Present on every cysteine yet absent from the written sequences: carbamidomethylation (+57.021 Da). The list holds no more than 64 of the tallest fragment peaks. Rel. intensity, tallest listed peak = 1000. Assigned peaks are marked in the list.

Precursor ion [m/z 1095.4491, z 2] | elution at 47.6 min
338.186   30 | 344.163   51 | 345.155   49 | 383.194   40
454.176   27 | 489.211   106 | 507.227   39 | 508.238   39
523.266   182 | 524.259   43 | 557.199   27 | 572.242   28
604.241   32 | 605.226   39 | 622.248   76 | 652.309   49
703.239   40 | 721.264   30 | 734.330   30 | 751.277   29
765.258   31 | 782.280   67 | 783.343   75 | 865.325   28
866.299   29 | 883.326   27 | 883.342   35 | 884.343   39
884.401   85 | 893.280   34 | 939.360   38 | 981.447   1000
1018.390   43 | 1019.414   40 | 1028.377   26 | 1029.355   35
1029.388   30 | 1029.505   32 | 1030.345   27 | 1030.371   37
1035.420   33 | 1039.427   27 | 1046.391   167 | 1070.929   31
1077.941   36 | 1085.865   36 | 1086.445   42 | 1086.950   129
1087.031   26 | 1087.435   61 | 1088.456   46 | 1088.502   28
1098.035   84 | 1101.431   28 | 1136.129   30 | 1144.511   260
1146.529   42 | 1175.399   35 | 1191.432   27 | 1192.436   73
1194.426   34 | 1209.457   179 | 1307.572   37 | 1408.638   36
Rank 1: no peptide assigned
Neutral mass: 2188.884 Da

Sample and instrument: The sample under study is from Adineta vaga. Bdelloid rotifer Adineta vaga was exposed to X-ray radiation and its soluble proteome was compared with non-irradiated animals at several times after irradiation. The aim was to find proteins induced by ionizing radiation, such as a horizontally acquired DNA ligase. Recorded for this sample: material: whole animal soluble protein extract. The proteins had been digested by trypsin. Recorded on timsTOF Pro.